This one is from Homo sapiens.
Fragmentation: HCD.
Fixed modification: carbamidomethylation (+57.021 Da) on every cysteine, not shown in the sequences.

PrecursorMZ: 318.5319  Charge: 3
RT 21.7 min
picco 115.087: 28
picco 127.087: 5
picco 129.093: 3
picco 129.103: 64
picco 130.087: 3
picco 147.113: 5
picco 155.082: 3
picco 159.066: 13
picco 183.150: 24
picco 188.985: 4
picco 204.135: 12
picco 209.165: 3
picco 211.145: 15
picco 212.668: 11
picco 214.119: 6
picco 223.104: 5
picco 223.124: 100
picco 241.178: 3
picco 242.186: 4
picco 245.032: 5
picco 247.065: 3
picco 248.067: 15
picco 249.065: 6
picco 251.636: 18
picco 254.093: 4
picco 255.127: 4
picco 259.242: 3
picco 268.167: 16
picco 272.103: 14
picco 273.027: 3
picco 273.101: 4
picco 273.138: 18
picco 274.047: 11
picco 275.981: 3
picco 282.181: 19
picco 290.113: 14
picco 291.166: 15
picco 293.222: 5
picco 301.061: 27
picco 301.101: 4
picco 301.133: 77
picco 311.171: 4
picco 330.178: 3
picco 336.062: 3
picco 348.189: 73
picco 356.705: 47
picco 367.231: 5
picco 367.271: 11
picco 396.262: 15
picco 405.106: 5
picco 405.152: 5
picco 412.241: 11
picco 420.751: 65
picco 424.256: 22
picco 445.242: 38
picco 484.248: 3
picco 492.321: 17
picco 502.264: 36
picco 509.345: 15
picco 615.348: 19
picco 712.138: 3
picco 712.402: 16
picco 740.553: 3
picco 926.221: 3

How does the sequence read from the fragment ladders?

A neutral mass of 952.574 Da follows from the precursor at m/z 318.5319 with charge 3+.

Reading the y ions from the C-terminus, with water plus a proton (19.018) as the start:
y1 147.113: +128.095 = K
y2 204.135: +57.022 = G
y3 291.166: +87.031 = S
y4 348.189: +57.023 = G
y5 445.242: +97.053 = P
y6 502.264: +57.022 = G
y7 615.348: +113.084 = L/I
y8 712.402: +97.054 = P
The last y ion falls 241.18 short of MH+, which corresponds to a gap consistent with K + L/I

With a proton (1.007) as the starting point, the b ladder from the N-terminus reads:
b2 242.186: +241.179 = a gap consistent with K + L/I
b(n) 509.345: +267.159 = a stretch of undetermined residues

Combined: <gap 241.179>PLGPGSGK. These steps give only the mass of each gap. Any L could be I.

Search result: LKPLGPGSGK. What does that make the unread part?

- LK: calculated 241.179, observed 241.179
Its calculated mass is 952.571 Da, and the precursor gives 952.574.

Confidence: 0.99
Ion assignments: [(147.113, "y1"), (204.135, "y2"), (291.166, "y3"), (348.189, "y4"), (445.242, "y5"), (223.124, "y5(2+)"), (502.264, "y6"), (251.636, "y6(2+)"), (615.348, "y7"), (712.402, "y8"), (356.705, "y8(2+)"), (420.751, "y9(2+)"), (242.186, "b2"), (509.345, "b5"), (129.103, "y1-H2O"), (130.087, "y1-NH3"), (330.178, "y4-H2O"), (214.119, "y5-H2O(2+)"), (484.248, "y6-H2O"), (412.241, "y9-NH3(2+)"), (492.321, "b5-NH3"), (127.087, "GP-CO internal"), (155.082, "GP internal"), (183.150, "PL-CO internal"), (211.145, "PL internal"), (268.167, "PLG internal"), (396.262, "KPLG internal")]